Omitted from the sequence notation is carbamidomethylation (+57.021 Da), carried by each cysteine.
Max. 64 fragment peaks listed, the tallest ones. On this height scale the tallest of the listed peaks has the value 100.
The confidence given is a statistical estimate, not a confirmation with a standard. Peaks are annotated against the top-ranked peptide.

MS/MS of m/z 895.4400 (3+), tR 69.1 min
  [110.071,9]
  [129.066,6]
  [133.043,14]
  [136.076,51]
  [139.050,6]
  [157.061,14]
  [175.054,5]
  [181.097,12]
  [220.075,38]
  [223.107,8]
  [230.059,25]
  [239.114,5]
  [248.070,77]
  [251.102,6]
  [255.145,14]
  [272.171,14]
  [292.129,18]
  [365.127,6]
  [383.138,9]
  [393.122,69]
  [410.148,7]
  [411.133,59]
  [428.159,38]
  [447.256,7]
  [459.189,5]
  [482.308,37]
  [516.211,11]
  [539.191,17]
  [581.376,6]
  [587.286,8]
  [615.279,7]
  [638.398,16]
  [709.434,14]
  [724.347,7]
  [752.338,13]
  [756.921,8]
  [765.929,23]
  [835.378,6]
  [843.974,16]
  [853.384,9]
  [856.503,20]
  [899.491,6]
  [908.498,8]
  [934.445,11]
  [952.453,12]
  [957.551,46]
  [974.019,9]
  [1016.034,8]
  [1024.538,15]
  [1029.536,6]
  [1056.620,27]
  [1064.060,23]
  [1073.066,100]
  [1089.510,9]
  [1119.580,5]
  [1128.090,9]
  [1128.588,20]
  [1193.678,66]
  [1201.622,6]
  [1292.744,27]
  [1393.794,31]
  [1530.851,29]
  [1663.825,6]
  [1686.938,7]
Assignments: imm(H) 110.071; internal-AG 129.066; a1 133.043; imm(Y) 136.076; a2 220.075; internal-SY-CO 223.107; b2-H2O 230.059; internal-HT 239.114; b2 248.070; internal-SY 251.102; y2-NH3 255.145; y2 272.171; internal-YQ 292.129; a3 383.138; b3-H2O 393.122; b3 411.133; internal-PTME 459.189; y4 482.308; internal-PTMEG 516.211; b4 539.191; y5 581.376; internal-PTMEGV 615.279; y6 638.398; y7 709.434; y14-H2O^2+ 756.921; y14^2+ 765.929; y16^2+ 843.974; y8 856.503; y17-H2O^2+ 899.491; y17^2+ 908.498; y9 957.551; y18^2+ 974.019; y19-NH3^2+ 1016.034; y19^2+ 1024.538; y10 1056.620; y20-H2O^2+ 1064.060; y20^2+ 1073.066; y21-H2O^2+ 1128.090; y21-NH3^2+ 1128.588; y11 1193.678; y12 1292.744; y13 1393.794; y14 1530.851; y16 1686.938
Sequence: CSYQPTMEGVHTVHVTFAGVPIPR with an M+1 precursor
Confidence in the match: 90%
Mods: only the fixed ones
Chemical formula: C119H183N33O34S2
Monoisotopic mass: 2682.3047 Da
Matched intensity: 84%
Protein match: Filamin-A (FLNA, P21333)
Protein positions: 444-467
Measured neutral mass: 2683.298 Da (M+1 peak)

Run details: Source organism: Homo sapiens. Recorded for this sample: clinical group: histologically normal; time: adult; material: ovary; extract: SDS-PAGE gel protein fractionation; method: gel fractionation, LTQ Orbitrap Elite; fraction: 04. Protease for the digest: trypsin. Fragmented using HCD.